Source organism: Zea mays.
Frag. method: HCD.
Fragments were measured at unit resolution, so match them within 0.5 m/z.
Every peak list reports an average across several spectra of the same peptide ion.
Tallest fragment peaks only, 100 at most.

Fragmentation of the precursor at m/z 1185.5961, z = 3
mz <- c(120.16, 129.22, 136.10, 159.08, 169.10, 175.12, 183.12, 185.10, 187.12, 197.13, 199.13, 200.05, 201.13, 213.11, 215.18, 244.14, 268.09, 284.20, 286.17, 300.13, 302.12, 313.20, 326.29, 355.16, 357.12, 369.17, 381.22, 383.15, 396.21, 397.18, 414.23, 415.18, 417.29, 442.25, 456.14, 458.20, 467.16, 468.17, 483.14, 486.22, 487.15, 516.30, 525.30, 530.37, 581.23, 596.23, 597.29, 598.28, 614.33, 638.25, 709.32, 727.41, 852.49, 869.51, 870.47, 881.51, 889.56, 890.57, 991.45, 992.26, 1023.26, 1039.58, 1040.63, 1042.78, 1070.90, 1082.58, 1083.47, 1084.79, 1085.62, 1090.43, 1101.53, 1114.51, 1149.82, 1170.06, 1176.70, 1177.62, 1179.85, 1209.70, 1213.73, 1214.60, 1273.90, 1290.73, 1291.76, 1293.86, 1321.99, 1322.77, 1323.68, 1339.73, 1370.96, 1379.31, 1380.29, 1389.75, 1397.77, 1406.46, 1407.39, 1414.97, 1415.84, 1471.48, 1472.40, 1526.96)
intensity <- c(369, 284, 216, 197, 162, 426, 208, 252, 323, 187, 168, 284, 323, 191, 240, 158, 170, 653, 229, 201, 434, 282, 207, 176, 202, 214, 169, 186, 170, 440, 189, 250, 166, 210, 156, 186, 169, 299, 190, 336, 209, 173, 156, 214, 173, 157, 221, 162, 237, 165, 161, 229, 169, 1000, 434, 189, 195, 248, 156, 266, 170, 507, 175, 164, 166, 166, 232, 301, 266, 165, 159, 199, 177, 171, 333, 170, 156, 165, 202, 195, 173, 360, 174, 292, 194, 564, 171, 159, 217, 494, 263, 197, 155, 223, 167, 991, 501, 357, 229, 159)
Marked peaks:
120.16,imm. F
159.08,imm. W
175.12,y1
183.12,b2-H2O
201.13,b2
284.20,b3-H2O
286.17,y2-H2O
302.12,b3
397.18,b4-H2O
415.18,b4
417.29,y3
486.22,b5
530.37,y4
597.29,b6-NH3
614.33,b6
727.41,b7
852.49,y7-NH3
869.51,y7
870.47,y7 13C
889.56,b16²⁺ or y15²⁺
991.45,y17²⁺
1039.58,y9
1040.63,y9 13C
1083.47,b19²⁺
1084.79,y18²⁺
1101.53,a11
1176.70,y10
1177.62,y10 13C
1179.85,precursor-H2O³⁺
1213.73,y20²⁺
1290.73,y11
1291.76,y11 13C
1293.86,y21²⁺
1379.31,y23²⁺
1389.75,y12
1414.97,y24²⁺
1471.48,y25²⁺
What it could be:
1. AETLAQIANGC[+57.0215]EEWGFFQLVNHGIPLELLER, probability 99%
PTMs: carbamidomethylation on C11
Formula: C160H244N42O48S
Explained intensity: 48%
Cleavages seen: 19 of 30